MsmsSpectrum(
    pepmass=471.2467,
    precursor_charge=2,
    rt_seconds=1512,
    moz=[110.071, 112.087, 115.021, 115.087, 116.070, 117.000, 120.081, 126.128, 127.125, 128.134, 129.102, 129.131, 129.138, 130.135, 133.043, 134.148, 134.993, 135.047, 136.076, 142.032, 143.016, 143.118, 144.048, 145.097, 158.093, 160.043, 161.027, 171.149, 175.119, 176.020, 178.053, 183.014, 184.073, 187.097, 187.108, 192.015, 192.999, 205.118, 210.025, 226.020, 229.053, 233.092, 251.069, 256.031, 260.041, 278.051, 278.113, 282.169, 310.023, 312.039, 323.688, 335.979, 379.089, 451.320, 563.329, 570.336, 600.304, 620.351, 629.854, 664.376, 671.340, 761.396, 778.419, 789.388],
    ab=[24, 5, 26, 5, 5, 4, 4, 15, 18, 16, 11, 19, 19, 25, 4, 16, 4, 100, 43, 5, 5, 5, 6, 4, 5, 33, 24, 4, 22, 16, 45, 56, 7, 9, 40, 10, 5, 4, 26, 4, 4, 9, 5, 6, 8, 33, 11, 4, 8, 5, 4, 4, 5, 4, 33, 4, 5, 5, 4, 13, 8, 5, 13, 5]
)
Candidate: YNTPKYR, probability 95%
Modifications: none | Molecular formula: C43H64N12O12 | Precursor error: +2.3 ppm | Explained intensity: 17% | Protein's organism: Mus musculus | Residues the ladder does not order: P4-Y6
Annotated peaks: {"175.12": "y1", "563.33": "y4", "282.17": "y4^2+", "664.38": "y5", "778.42": "y6", "278.11": "b2", "158.09": "y1-17", "323.69": "y5-18^2+", "761.40": "y6-17", "112.09": "immonium R-17", "136.08": "immonium Y"}

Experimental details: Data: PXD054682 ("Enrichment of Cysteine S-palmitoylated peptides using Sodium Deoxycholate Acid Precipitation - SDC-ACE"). Species listed for the study: Acyrthosiphon pisum and Mus musculus. Carbonate membrane enrichment, NEM blocking of free cysteines, Lys-C/trypsin digestion, TMTpro labelling, SDC acid precipitation, DTT de-palmitoylation and iodoacetamide alkylation, high-pH RP fractionation into 20 fractions; nanoLC C18, Orbitrap Exploris 480, HCD. Recorded for this sample: material: tissue membrane protein fraction (pooled TMT mix of six tissues); tmt channels: kidney, heart, brain, liver, brown adipose tissue, white adipose tissue (2 replicates each), tissue mixture; extract: SDC-ACE enriched de-palmitoylated peptides; method: TMTpro labelling, high pH RP fractionation, Orbitrap Exploris 480, HCD; fraction: high pH fraction 01. Cleaved with trypsin. Tandem mass spectra were obtained by HCD.